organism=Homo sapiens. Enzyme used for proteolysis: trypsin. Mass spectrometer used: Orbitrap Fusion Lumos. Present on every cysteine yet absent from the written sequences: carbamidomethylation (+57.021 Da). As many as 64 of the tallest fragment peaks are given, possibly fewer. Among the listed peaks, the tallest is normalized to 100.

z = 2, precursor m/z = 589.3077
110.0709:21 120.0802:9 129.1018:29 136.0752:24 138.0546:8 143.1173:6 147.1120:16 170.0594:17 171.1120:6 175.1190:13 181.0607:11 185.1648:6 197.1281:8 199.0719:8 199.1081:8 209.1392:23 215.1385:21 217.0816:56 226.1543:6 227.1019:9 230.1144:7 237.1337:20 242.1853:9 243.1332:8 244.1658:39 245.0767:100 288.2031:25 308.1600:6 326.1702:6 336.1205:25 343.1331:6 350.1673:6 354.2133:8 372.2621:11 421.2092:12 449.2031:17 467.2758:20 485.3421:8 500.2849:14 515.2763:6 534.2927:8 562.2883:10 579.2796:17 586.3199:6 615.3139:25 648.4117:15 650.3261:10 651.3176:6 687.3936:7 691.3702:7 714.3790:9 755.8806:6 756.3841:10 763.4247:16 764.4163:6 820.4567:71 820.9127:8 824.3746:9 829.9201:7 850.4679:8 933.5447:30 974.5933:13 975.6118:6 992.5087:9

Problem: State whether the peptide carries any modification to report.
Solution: No modifications to list.

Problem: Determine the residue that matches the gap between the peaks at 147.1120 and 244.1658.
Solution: The distance between the peaks is 97.0538, which fits the residue mass of proline (P), 97.0528.

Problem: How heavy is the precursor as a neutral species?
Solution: Taking the proton mass 1.00728 off the m/z and then multiplying by 2 gives 1176.601 Da.

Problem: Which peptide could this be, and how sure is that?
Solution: DELGDYLKPK, 0.99

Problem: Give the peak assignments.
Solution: 147.1120: y1 +K; 244.1658: y2 +P; 372.2621: y3 +K; 485.3421: y4 +L; 648.4117: y5 +Y; 763.4247: y6 +D; 820.4567: y7 +G; 933.5447: y8 +L; 467.2758: y8^2; 245.0767: b2 +DE; 129.1018: y1-H2O; 226.1543: y2-H2O; 217.0816: a2; 143.1173: int LG-CO; 171.1120: int LG; 215.1385: int EL-CO; 242.1853: int LK; 243.1332: int EL; 336.1205: int GDY; 449.2031: int LGDY; 136.0752: immonium Y

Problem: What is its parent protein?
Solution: Large ribosomal subunit protein mL46 (MRPL46, Q9H2W6), residues 258 to 267.

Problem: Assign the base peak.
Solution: The peak at m/z 245.0767 is b2: the first 2 residues (DE), charge 1+.

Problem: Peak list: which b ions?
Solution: b2.